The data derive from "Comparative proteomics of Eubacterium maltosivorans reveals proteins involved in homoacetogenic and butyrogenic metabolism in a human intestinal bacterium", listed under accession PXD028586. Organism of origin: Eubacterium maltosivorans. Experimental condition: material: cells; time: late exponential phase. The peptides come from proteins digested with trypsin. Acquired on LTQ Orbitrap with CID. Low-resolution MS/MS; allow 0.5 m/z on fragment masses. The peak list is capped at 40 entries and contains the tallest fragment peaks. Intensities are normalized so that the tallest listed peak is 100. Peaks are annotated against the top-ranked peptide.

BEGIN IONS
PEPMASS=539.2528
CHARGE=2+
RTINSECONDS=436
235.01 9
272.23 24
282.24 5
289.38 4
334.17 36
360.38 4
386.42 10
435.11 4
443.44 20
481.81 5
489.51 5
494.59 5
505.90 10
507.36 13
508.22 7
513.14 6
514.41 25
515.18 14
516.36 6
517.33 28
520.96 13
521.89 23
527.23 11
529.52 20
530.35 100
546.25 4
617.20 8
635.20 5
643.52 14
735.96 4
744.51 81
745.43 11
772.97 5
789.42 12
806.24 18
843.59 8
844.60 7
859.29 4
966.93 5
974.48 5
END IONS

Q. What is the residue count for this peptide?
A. It contains 10 residues.

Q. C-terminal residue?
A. That is arginine (R).

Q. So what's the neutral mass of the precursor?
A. 1076.491 Da, obtained as 2 × (m/z − 1.00728).

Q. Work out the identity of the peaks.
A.
mz,ion
272.23,y2
386.42,y3
443.44,y4
514.41,y5
643.52,y6
744.51,y7
843.59,y8
235.01,b2
334.17,b3
806.24,b8
546.25,b5-H2O
789.42,b8-NH3
530.35,precursor-H2O++
745.43,y7 isotope

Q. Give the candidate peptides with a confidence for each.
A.
1) M(ox)SVTEAGNPR - almost certain, 99%

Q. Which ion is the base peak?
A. The identity of the m/z 530.35 peak is precursor-H2O++: the whole peptide after loss of water.

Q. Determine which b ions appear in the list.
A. b2, b3 and b8.

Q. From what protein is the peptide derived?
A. UPF0291 protein CPZ25_005440 (CPZ25_005440, A0A4P9C5Z3), residues 91 to 100.